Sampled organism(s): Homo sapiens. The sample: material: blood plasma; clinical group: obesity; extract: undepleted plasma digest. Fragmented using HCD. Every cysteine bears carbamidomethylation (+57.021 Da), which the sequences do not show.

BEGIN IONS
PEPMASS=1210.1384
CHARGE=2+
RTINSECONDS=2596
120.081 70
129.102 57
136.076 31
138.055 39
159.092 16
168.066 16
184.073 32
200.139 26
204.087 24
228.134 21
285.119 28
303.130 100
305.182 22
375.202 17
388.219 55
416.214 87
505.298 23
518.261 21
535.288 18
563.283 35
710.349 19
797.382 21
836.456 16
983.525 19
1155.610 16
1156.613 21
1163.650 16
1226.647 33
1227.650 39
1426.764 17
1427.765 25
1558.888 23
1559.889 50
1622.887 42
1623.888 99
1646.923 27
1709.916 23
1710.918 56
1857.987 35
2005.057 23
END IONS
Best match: STNIFFSPVSIATAFAM[Oxidation]LSLGTK
ID confidence: secure, 99%
Competing matches: none in contention
Modifications: oxidation on M17 | Precursor mass error: +4.9 ppm | Explained intensity: 64% | Protein match: Alpha-1-antitrypsin (SERPINA1, P01009) | Protein's organism: Homo sapiens | Measured neutral mass: 2418.262 Da
Peaks accounted for:
ion	m/z
y3+	305.182
y5+	505.298
y8+	836.456
y9+	983.525
y11+	1155.610
y12+	1226.647
y14+	1426.764
y16+	1622.887
y17+	1709.916
b3+	303.130
b4+	416.214
b5+	563.283
b6+	710.349
b7+	797.382
y1-H2O+	129.102
y16-CH4SO+	1558.888
b3-H2O+	285.119
a4+	388.219
a5+	535.288
NI-CO internal	200.139
NI internal	228.134
NIF internal	375.202
imm(F)	120.081
y11+ iso1	1156.613
y12+ iso1	1227.650
y14+ iso1	1427.765